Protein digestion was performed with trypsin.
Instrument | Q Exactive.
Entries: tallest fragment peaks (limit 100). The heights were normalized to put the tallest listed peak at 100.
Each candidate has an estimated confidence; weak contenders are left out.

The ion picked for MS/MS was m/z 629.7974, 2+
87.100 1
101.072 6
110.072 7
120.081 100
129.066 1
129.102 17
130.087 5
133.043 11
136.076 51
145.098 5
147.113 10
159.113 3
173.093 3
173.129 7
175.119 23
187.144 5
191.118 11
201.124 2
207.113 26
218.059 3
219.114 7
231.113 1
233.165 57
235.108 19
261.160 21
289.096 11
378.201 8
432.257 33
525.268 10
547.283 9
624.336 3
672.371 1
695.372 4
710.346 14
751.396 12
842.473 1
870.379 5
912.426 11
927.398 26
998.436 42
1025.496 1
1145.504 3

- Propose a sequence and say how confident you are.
  1. LFAGC[Carbamidomethyl]YDGSLR [high]

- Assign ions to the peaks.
  175.119,y1
432.257,y4
547.283,y5
710.346,y6
870.379,y7
927.398,y8
998.436,y9
1145.504,y10
261.160,b2
233.165,a2
101.072,int(AG-CO)
129.066,int(AG)
173.129,int(SL-CO)
191.118,int(FA-CO)
201.124,int(SL)
218.059,int(GC[Carbamidomethyl])
219.114,int(FA)
289.096,int(AGC[Carbamidomethyl])
120.081,imm. F
133.043,imm. C(cam)
136.076,imm. Y
Likely co-fragmented peptide: YALGC[Carbamidomethyl]AVFSGSK [z=2] - y1 147.113, b2 235.108, y4 378.201, y5 525.268, y6 624.336, y7 695.372, y9 912.426